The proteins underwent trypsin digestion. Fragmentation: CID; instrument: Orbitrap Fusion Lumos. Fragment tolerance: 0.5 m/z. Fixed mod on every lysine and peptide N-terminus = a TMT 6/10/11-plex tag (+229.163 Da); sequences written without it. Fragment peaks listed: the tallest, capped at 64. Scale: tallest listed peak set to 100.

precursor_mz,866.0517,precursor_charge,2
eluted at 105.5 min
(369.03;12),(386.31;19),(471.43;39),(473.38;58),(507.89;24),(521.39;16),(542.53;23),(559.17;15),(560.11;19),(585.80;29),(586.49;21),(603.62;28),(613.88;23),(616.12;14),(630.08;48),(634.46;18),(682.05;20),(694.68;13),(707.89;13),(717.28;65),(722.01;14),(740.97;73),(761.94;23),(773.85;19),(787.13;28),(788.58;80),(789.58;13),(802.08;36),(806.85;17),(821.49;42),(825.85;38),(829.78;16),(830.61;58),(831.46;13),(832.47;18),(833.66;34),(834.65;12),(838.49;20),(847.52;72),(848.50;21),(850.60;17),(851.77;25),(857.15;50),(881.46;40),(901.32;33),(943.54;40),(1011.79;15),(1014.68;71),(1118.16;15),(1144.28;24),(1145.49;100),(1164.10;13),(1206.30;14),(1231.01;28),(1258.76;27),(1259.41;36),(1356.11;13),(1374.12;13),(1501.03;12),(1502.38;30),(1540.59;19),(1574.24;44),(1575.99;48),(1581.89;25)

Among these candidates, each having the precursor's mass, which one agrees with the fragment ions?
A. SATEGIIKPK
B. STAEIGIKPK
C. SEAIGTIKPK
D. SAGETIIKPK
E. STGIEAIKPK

E. Matched fragment ions of the b and y series: 9 for A, 9 for B, 9 for C, 9 for D and 12 for E.

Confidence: 99%
Fragment annotation: y(2) at 473.38; y(5)(2+) at 507.89; b(8)(2+) at 630.08; y(9)(2+) at 707.89; b(5) at 717.28; b(6) at 788.58; b(6) 13C at 789.58; y(3) at 830.61; y(3) 13C at 831.46; p-H2O(2+) at 857.15; b(7) at 901.32; y(4) at 943.54; y(5) at 1014.68; b(8) at 1258.76